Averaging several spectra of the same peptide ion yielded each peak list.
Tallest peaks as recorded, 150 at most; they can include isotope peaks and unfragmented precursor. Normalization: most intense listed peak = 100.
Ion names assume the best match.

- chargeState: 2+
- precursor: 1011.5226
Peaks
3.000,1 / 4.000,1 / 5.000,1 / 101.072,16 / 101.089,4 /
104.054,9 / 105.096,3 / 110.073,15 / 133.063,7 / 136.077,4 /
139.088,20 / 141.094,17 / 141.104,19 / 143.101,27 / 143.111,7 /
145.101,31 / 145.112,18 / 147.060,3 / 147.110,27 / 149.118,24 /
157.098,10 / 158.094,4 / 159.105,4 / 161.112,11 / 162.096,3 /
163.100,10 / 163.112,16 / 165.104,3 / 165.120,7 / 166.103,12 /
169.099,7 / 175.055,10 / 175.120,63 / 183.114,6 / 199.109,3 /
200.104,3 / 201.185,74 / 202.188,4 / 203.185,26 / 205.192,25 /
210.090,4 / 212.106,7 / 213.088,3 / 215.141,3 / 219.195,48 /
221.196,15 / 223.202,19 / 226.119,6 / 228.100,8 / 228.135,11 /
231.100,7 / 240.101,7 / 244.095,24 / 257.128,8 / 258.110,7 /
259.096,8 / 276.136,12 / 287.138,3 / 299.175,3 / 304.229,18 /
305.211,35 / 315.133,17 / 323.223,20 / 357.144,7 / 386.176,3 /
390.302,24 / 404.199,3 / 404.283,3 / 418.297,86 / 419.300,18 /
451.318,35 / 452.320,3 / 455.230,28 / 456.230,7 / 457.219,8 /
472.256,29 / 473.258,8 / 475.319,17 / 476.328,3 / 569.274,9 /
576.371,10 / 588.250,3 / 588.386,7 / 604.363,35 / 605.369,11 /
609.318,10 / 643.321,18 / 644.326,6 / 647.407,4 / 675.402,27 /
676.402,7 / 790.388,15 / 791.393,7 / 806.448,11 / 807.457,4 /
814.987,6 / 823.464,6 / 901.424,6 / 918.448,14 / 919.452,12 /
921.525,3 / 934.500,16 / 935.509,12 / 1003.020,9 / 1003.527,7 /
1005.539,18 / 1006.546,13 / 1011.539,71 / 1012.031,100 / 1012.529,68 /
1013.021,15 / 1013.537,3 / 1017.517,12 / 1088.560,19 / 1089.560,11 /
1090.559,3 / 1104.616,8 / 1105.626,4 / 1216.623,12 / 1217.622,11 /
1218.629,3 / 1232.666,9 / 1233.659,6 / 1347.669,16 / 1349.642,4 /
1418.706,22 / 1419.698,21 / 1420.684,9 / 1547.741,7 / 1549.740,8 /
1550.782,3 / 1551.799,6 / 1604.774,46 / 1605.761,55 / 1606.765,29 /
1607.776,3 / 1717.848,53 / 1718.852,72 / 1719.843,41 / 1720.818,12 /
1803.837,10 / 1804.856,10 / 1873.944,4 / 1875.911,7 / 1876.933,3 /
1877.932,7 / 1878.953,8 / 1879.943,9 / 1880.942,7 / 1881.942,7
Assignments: 175.12 [y1]; 472.26 [y4]; 643.32 [y6]; 790.39 [y7]; 918.45 [y8]; 1017.52 [y9]; 1088.56 [y10]; 1216.62 [y11]; 1347.67 [y12]; 1418.71 [y13]; 1547.74 [y14]; 1604.77 [y15]; 418.30 [b1]; 475.32 [b2]; 604.36 [b3]; 675.40 [b4]; 806.45 [b5]; 934.50 [b6]; 1005.54 [b7]; 1104.62 [b8]; 1232.67 [b9]; 1550.78 [b12]; 158.09 [y1-NH3]; 287.14 [y2-NH3]; 455.23 [y4-NH3]; 569.27 [y5-NH3]; 901.42 [y8-NH3]; 390.30 [a1]; 576.37 [a3]; 647.41 [a4]; 1003.02 [prec-NH3^2+]; 1011.54 [prec^2+]; 141.10 [int PA-CO]; 169.10 [int PA]; 200.10 [int QA]; 212.11 [int NP]; 228.14 [int VQ]; 240.10 [int GEA-H2O]; 258.11 [int GEA]; 276.14 [int QF]; 299.18 [int QAV]; 101.07 [Imm-Q]; 104.05 [Imm-M]; 305.21 [tag ion]; 419.30 [b1 M+1]; 456.23 [y4-NH3 M+1]; 473.26 [y4 M+1]; 476.33 [b2 M+1]; 605.37 [b3 M+1]; 644.33 [y6 M+1]; 676.40 [b4 M+1]; 791.39 [y7 M+1]; 807.46 [b5 M+1]; 919.45 [y8 M+1]; 935.51 [b6 M+1]; 1003.53 [prec-NH3^2+ M+1]; 1006.55 [b7 M+1]; 1012.03 [prec^2+ M+1]; 1012.53 [prec^2+ M+2]; 1013.02 [prec^2+ M+3]; 1089.56 [y10 M+1]; 1090.56 [y10 M+2]; 1105.63 [b8 M+1]; 1217.62 [y11 M+1]; 1218.63 [y11 M+2]; 1233.66 [b9 M+1]; 1419.70 [y13 M+1]; 1420.68 [y13 M+2]; 1551.80 [b12 M+1]; 1605.76 [y15 M+1]; 1606.77 [y15 M+2]; 1607.78 [y15 M+3]
Call: (itraq8)-LGEAMQAVQFGNPAER, confident
Modifications: an iTRAQ 8-plex tag on the N-terminus; Elemental formula: C80[13C]7H140N25[15N]O27S; Theoretical neutral mass: 2021.0307 Da; Intensity explained: 56%; Bonds covered: 12 of 15; Source protein: Lactaldehyde dehydrogenase (aldA, P25553)

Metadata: Source species: Escherichia coli. Fragmentation type: HCD.